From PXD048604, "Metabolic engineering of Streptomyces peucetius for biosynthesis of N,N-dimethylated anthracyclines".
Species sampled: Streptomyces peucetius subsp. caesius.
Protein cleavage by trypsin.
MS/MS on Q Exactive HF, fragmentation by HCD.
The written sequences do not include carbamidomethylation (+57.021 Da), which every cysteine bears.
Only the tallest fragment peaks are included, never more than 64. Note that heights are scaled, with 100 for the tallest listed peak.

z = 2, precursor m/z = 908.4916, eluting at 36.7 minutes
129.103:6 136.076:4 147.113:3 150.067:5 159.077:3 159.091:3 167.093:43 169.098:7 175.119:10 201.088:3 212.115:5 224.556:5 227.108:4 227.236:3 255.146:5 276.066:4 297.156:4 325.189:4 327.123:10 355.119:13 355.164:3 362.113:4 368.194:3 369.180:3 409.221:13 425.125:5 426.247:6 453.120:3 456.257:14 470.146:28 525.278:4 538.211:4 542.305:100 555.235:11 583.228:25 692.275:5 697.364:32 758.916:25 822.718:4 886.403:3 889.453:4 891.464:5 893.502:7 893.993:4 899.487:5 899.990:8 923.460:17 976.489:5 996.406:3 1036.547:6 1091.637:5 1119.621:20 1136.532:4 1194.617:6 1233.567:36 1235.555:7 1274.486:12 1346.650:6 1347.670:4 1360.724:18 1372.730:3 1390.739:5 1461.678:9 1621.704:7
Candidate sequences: {"ALDRPVQLPEPSSPGPR": "probable"}
Mods: none; Calculated mass: 1814.9639 Da; Bond coverage: 7 of 16; Measured neutral mass: 1814.969 Da; Order not fixed by the main ion series: A1-D3, P5-Q7, P9-E10, P11-S13, P14-P16
Labelled peaks: 697.364 -> y7+ | 758.916 -> y14++ | 1119.621 -> b10+ | 1360.724 -> y13+ | 923.460 -> y9+ | 456.257 -> b4+ | 409.221 -> y4-NH3+ | 175.119 -> y1+ | 899.990 -> prec-H2O++ M+1 | 426.247 -> y4+ | 1036.547 -> y10+ | 1390.739 -> b13+ | 255.146 -> y2-NH3+ | 899.487 -> prec-H2O++ | 325.189 -> PVQ internal | 1372.730 -> b13-H2O+ | 369.180 -> PSSP internal